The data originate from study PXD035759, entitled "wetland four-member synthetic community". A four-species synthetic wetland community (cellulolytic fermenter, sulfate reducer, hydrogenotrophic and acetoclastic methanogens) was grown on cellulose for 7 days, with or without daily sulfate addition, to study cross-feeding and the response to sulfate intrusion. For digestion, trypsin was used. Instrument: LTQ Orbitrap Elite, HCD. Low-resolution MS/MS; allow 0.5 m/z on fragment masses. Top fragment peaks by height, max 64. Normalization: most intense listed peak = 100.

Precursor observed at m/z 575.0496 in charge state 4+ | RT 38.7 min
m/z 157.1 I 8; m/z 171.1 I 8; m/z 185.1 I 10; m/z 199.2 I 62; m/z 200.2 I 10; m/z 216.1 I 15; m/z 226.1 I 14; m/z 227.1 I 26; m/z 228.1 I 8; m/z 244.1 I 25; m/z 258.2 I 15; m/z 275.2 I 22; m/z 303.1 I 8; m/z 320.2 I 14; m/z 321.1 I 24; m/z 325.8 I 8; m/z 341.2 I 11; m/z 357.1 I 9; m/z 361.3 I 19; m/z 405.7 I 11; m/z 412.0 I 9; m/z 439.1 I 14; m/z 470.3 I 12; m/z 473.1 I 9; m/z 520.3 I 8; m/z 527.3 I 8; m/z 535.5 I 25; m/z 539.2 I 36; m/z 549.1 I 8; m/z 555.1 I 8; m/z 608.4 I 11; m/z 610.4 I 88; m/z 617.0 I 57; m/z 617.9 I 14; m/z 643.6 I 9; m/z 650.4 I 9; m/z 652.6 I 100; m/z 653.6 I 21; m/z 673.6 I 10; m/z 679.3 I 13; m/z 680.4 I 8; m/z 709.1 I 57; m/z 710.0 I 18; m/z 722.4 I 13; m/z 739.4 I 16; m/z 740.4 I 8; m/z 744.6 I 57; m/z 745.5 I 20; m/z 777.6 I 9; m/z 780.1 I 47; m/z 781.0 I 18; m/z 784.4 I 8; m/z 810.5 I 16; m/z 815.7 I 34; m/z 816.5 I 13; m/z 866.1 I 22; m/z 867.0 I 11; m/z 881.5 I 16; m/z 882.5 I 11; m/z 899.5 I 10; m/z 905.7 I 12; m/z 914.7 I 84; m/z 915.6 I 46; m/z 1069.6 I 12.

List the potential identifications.
1. IINEPTAAALAYGLDKEHDQK: near certain, 99%

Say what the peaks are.
y2 +QK 275.2; y4 +HD 527.3; y6 +KE 784.4; y7 +D 899.5; y9 +GL 1069.6; y9 2+ 535.5; y10 2+ +Y 617.0; y11 2+ +A 652.6; y12 2+ +L 709.1; y13 2+ +A 744.6; y14 2+ +A 780.1; y15 2+ +A 815.7; y16 2+ +T 866.1; y17 2+ +P 914.7; y17 3+ 610.4; b2 +II 227.1; b3 +N 341.2; b3 2+ 171.1; b4 +E 470.3; b7 +PTA 739.4; b8 +A 810.5; b9 +A 881.5; y2-NH3 258.2; b6-H2O 650.4; b7-NH3 722.4; a2 199.2; b7 M+1 740.4; b9 M+1 882.5

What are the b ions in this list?
b2, b3, b4, b7, b8 and b9.

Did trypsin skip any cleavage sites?
The number of missed sites is 1: after K16.